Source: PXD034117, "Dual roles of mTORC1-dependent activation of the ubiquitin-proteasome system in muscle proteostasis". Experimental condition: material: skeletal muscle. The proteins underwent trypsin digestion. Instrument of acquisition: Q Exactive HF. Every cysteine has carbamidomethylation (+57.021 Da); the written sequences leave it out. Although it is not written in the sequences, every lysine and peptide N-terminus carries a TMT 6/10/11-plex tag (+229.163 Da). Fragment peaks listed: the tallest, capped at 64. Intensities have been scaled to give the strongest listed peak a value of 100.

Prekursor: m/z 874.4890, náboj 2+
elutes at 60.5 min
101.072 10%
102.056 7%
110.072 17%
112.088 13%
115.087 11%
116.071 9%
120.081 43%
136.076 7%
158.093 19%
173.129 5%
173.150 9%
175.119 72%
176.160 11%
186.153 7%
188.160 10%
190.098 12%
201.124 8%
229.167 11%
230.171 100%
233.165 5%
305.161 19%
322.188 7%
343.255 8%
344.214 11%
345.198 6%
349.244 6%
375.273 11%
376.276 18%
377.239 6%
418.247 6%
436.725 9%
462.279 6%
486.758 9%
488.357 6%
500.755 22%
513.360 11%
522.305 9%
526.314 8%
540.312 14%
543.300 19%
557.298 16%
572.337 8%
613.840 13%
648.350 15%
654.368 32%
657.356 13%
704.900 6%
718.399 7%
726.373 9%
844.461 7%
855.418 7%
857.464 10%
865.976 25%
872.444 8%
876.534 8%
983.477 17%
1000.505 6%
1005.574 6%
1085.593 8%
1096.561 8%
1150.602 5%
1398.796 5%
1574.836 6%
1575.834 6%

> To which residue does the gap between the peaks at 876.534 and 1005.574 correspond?
Measured gap 129.040 versus residue mass 129.043: a match to glutamate (E).

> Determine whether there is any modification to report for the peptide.
Nope.

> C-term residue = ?
Arginine, written R.

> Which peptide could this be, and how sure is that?
  NNREEQIISLFR | 99%

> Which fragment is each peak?
101.07: Q immonium; 102.06: E immonium; 112.09: R-NH3 immonium; 120.08: F immonium; 158.09: y1-NH3; 173.13: IS-CO internal; 175.12: y1; 201.12: IS internal; 230.17: cleaved tag; 305.16: y2-NH3; 322.19: y2; 344.21: b1; 418.25: y3-NH3; 500.76: b6(2+); 522.31: y4; 557.30: b7(2+); 613.84: b8(2+); 648.35: b9-H2O(2+); 657.36: b9(2+); 704.90: b10-H2O(2+); 726.37: b4-NH3; 855.42: b5-NH3; 865.98: prec-NH3(2+); 872.44: b5; 876.53: y7; 983.48: b6-NH3; 1000.51: b6; 1005.57: y8; 1096.56: b7-NH3